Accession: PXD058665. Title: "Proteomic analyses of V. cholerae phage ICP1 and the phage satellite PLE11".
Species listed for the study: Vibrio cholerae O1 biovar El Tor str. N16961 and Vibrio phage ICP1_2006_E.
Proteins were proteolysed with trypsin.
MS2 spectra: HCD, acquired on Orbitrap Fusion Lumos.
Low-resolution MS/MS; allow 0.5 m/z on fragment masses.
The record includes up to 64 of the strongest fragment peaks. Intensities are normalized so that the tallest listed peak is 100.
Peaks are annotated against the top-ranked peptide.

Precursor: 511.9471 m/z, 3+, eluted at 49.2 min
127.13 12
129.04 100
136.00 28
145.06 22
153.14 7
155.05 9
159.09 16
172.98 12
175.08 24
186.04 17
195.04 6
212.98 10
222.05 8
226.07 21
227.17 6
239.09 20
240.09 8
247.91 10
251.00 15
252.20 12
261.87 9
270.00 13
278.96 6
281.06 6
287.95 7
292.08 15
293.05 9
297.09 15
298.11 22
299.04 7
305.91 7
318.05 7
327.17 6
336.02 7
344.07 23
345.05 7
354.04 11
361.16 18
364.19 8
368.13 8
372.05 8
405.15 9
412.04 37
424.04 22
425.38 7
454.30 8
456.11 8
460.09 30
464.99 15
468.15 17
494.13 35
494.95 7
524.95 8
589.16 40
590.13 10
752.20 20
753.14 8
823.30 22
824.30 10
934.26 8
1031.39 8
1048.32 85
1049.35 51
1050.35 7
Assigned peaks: 136.00 = immonium Y, 145.06 = a2, 155.05 = b2-H2O, 159.09 = immonium W, 172.98 = b2, 175.08 = y1, 292.08 = b6++, 344.07 = y2-NH3, 361.16 = y2, 412.04 = y6++, 460.09 = y3, 468.15 = b5-H2O, 524.95 = y8++, 589.16 = y4, 590.13 = y4 13C, 752.20 = y5, 753.14 = y5 13C, 823.30 = y6, 824.30 = y6 13C, 1031.39 = y8-NH3, 1048.32 = y8, 1049.35 = y8 13C
Possible identities:
1. ATGKKPQAYEVWR (secure, 99%)
Mods: none | Molecular formula: C70H108N20O19 | Theoretical neutral mass: 1532.8100 Da | Precursor mass error: +6.2 ppm | Matched intensity: 49% | Bond coverage: 9 of 12 | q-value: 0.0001 | Source protein: Uncharacterized protein ORF86 (ORF86, F1D1A8) | Position in protein: 98-110 | Precursor neutral mass: 1532.819 Da | Residues whose order the peaks leave open: A1-T2, G3-K5